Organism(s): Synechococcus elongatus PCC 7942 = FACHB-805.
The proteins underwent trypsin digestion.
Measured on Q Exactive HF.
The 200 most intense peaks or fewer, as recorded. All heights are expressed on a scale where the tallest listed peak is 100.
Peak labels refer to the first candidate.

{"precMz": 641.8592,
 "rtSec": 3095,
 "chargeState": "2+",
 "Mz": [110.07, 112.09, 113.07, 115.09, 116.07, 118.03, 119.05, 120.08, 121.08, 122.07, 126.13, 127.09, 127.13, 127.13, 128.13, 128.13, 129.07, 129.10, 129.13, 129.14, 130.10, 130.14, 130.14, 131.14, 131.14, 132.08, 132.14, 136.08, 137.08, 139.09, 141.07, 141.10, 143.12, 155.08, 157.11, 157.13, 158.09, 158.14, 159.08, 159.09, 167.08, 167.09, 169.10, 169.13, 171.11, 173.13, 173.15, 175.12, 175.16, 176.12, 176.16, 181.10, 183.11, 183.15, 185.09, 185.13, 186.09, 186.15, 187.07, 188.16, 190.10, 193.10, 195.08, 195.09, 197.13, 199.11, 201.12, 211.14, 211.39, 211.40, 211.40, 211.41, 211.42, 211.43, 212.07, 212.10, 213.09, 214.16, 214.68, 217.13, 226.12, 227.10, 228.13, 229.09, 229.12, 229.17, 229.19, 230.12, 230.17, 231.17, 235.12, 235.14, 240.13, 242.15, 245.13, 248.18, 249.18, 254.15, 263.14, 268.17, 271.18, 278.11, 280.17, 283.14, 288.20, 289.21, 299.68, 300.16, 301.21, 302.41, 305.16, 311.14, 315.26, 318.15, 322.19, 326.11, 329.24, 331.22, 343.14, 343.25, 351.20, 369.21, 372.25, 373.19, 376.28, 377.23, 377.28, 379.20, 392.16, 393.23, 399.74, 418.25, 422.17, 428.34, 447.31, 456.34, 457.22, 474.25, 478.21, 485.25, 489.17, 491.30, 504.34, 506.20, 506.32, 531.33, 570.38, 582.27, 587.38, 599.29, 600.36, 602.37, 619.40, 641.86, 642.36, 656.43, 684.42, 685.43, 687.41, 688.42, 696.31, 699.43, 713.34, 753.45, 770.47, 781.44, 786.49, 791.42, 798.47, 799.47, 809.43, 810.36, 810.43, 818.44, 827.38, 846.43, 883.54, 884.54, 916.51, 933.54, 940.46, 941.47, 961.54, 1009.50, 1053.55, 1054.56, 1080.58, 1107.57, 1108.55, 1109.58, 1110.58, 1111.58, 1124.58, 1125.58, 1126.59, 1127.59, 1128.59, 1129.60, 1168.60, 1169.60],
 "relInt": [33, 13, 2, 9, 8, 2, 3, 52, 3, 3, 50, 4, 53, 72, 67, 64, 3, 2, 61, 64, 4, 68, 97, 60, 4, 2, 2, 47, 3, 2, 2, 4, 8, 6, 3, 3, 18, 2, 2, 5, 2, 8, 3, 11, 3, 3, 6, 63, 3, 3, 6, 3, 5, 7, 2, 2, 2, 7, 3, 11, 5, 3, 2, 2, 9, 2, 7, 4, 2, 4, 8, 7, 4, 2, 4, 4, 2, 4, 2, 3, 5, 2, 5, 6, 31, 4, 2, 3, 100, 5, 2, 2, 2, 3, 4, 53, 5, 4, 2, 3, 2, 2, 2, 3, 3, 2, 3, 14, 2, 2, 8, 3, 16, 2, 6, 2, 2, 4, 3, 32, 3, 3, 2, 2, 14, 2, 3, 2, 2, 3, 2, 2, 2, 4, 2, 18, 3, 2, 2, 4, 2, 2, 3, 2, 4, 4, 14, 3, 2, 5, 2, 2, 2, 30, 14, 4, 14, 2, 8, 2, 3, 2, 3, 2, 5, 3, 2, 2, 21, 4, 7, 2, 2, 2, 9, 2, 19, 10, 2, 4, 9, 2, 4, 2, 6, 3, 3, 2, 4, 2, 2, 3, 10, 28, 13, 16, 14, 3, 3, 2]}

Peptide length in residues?
8 residues.

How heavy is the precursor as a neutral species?
Multiplying (m/z − 1.00728) by 2 gives a neutral mass of 1281.704 Da.

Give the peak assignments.
175.12 y1, 322.19 y2, 485.25 y3, 599.29 y4, 713.34 y5, 827.38 y6, 940.46 y7, 343.25 b1, 456.34 b2, 570.38 b3, 684.42 b4, 798.47 b5, 961.54 b6, 157.11 y1-H2O, 158.09 y1-NH3, 305.16 y2-NH3, 582.27 y4-NH3, 696.31 y5-NH3, 810.36 y6-NH3, 781.44 b5-NH3, 315.26 a1, 428.34 a2, 656.43 a4, 770.47 a5, 933.54 a6, 641.86 parent(2+), 343.14 int. NNN, 392.16 int. NNY, 506.20 int. NNNY, 112.09 immonium R-NH3, 120.08 immonium F, 136.08 immonium Y, 230.17 cleaved tag, 126.13 reporter, 127.13 reporter, 127.13 reporter, 128.13 reporter, 128.13 reporter, 129.13 reporter, 129.14 reporter, 130.14 reporter, 130.14 reporter, 131.14 reporter, 131.14 reporter, 121.08 immonium F isotope, 132.14 reporter isotope, 137.08 immonium Y isotope, 176.12 y1 isotope, 231.17 cleaved tag isotope, 642.36 parent(2+) isotope, 685.43 b4 isotope, 799.47 b5 isotope, 941.47 y7 isotope

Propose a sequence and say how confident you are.
[TMT6plex]-LINNNYFR
Conf.: very strong, 99%